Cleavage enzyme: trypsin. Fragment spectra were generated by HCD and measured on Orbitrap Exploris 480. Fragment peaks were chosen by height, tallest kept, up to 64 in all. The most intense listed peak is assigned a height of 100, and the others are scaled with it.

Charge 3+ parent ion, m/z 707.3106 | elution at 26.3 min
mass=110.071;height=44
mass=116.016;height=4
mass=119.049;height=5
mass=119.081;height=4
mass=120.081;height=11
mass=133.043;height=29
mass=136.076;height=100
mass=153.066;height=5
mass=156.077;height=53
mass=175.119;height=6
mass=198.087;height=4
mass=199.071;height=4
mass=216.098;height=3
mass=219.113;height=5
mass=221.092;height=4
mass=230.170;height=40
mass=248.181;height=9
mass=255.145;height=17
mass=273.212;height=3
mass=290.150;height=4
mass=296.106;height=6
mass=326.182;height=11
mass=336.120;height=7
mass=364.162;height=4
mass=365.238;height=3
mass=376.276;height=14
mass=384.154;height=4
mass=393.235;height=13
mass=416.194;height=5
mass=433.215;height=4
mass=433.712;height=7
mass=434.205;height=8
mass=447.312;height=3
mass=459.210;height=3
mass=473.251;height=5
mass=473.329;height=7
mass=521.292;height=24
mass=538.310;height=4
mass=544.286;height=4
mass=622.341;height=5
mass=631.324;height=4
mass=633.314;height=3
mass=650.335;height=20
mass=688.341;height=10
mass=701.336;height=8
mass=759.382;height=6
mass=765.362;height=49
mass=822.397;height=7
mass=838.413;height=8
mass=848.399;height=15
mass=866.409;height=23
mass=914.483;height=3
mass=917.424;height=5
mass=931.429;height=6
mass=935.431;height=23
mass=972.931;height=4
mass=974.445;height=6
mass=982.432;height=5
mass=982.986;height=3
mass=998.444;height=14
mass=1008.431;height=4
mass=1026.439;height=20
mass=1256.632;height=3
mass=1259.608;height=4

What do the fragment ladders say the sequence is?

The precursor at m/z 707.3106, charge 3+, has a neutral mass of 2118.910 Da.

y-ion series, C-terminus onward, starting at 19.018 (water plus a proton):
y1 156.077: +137.059 = H
y2 255.145: +99.068 = V
y3 326.182: +71.037 = A
y4 473.251: +147.069 = F
y5 544.286: +71.035 = A
y6 631.324: +87.038 = S
y7 688.341: +57.017 = G
y8 759.382: +71.041 = A
y10 931.429: +172.047 = a gap consistent with D + G
Gap from the last y ion to MH+: 1188.49 = a gap (residues unknown)

b ladder, read from the N-terminal end, beginning with a proton (1.007):
b1 393.235: +392.228 = Y with the terminal +229.16
b2 521.292: +128.057 = Q
b3 650.335: +129.043 = E
b4 765.362: +115.027 = D
b5 866.409: +101.047 = T
b6 1026.439: +160.030 = C(+57.02)

From b 1026.439, y 931.429 and the neutral mass: 163.06 = Y

These steps get as far as [TMT6plex]-YQEDTC[Carbamidomethyl]Y[172.047 Da]AGSAFAVH, leaving the gaps open.

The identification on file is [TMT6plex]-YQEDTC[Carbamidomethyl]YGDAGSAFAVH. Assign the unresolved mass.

GD weighs 172.048, for the gap of 172.047.
Total: 2118.916 Da calculated, 2118.910 Da from the precursor.

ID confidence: very strong
Annotated peaks:
- 110.071: H immonium
- 120.081: F immonium
- 133.043: C(cam) immonium
- 136.076: Y immonium
- 156.077: y1
- 198.087: AGS-H2O internal
- 216.098: AGS internal
- 219.113: AF internal
- 221.092: YG internal
- 230.170: intact tag
- 255.145: y2
- 290.150: AFA internal
- 326.182: y3
- 336.120: YGD internal
- 365.238: a1
- 393.235: b1
- 473.251: y4
- 521.292: b2
- 544.286: y5
- 622.341: a3
- 631.324: y6
- 633.314: b3-NH3
- 650.335: b3
- 688.341: y7
- 759.382: y8
- 765.362: b4
- 838.413: a5
- 848.399: b5-H2O
- 866.409: b5
- 931.429: y10
- 998.444: a6
- 1008.431: b6-H2O
- 1026.439: b6